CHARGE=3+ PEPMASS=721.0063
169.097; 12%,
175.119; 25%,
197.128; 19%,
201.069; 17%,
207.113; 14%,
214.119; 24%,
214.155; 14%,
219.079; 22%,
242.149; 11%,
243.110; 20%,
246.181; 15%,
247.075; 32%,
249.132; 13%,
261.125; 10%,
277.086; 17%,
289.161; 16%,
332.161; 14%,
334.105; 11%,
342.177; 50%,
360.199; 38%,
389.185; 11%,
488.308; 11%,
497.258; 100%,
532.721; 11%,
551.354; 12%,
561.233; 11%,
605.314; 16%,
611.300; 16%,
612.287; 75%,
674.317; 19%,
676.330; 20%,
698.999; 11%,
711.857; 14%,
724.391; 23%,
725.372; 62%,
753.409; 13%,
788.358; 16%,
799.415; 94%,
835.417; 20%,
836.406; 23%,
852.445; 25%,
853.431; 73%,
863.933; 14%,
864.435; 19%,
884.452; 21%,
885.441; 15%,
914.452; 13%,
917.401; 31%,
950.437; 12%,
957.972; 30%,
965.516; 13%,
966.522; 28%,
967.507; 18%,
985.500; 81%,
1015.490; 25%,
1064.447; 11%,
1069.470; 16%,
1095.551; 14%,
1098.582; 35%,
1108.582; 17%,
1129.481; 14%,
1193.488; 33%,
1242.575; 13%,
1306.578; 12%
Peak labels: 246.181 -> y2 +VK; 488.308 -> y4 +EI; 799.415 -> y13^2; 863.933 -> y14^2 +E; 914.452 -> y15^2 +T; 957.972 -> y16^2 +S; 1015.490 -> y17^2 +D; 247.075 -> b2 +MD; 334.105 -> b3 +S; 219.079 -> a2; 864.435 -> y14^2 M+1
Possible sequences:
1. MDSTEPAYSEKRYDEIVK | highly likely, 90%
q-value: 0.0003
Species: Mus musculus

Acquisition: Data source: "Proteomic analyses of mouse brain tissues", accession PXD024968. The sample comes from Mus musculus. enzyme=trypsin. The peptide ions were fragmented by HCD; the mass spectrometer was Q Exactive HF.